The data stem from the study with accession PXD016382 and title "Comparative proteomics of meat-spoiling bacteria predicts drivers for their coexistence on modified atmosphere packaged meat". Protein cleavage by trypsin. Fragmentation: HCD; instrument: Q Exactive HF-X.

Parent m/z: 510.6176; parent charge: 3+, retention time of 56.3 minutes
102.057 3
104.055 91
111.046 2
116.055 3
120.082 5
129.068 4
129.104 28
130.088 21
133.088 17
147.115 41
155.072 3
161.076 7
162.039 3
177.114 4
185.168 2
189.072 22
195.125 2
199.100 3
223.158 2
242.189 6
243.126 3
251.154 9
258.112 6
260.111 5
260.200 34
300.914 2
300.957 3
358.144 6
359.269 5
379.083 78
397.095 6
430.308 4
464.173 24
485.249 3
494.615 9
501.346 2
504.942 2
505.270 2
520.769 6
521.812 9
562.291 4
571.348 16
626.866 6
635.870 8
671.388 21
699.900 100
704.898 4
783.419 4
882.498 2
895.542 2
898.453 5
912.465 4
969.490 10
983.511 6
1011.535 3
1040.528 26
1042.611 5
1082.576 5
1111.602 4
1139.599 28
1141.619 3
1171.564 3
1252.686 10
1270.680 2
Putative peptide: MGAEVFH(cam)SLAAVLK (confidence 70%); alternatively something unlisted (confidence 30%)
Marked peaks:
* 102.06 = imm(E)
* 104.06 = imm(M)
* 120.08 = imm(F)
* 129.07 = GA internal
* 129.10 = y(1)-H2O
* 130.09 = y(1)-NH3
* 147.12 = y(1)
* 161.08 = a(2)
* 189.07 = b(2)
* 242.19 = y(2)-H2O
* 258.11 = GAE internal
* 260.11 = b(3)
* 260.20 = y(2)
* 359.27 = y(3)
* 430.31 = y(4)
* 501.35 = y(5)
* 504.94 = precursor-NH3^3
* 521.81 = y(9)^2
* 571.35 = y(10)^2
* 626.87 = y(11)-H2O^2
* 635.87 = y(11)^2
* 671.39 = y(12)^2
* 699.90 = y(13)^2
* 895.54 = y(8)
* 1042.61 = y(9)
* 1171.56 = b(11)